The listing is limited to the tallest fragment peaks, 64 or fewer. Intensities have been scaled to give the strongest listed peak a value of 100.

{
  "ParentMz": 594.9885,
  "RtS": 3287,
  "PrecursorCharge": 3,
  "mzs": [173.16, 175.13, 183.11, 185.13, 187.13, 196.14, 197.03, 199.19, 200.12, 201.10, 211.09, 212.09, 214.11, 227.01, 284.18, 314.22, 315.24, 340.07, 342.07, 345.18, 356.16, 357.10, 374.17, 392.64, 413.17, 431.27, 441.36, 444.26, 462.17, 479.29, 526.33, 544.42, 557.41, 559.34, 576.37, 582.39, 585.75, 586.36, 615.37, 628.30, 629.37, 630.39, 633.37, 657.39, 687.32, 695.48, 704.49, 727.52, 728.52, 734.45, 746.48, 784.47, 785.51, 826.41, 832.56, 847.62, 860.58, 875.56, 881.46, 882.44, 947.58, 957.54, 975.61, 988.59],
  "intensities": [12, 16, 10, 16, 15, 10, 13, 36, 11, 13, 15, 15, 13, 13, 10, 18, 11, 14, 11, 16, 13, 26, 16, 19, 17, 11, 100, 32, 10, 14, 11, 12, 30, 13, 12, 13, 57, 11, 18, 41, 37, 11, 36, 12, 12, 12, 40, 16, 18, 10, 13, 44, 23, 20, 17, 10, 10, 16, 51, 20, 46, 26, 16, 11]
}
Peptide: FK(+8)GQILMPNIGYGSNK(+8)
Probability correct: 0.99
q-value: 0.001; Protein match: Large ribosomal subunit protein eL32 (RPL32, P62910); Taxon: Homo sapiens; Observed mass: 1781.944 Da; Residues whose order the peaks leave open: F1-K2, G3-I5, S14-K16
Matched peaks:
ion	m/z
b2	284.18
y3	356.16
y4	413.17
b8^2	462.17
y9^2	479.29
y5	576.37
b5	582.39
y6	633.37
b6	695.48
y7	746.48
b7	826.41
y8	860.58
y9	957.54

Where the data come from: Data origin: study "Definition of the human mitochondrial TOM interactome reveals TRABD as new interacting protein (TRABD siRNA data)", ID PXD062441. Sample: Homo sapiens. The study maps the human mitochondrial TOM complex interactome and identifies TRABD as a new interactor. In this dataset, HEK293 cells were treated with TRABD siRNA or non-targeting siRNA, SILAC labelled, and lysates were mixed to measure the effect of TRABD knockdown on the cellular proteome, in four biological replicates with a label switch. The sample: strain: HEK293 Flp-In T-REx; material: whole cell lysate; medium: SILAC DMEM high glucose with 10% dialyzed FBS; time: 72 h after siRNA transfection; silac mix: TRABD siRNA versus non-targeting siRNA. The protease here was trypsin. Tandem mass spectra were obtained on Orbitrap Ascend by means of HCD fragmentation. Fragments were measured at unit resolution, so match them within 0.5 m/z.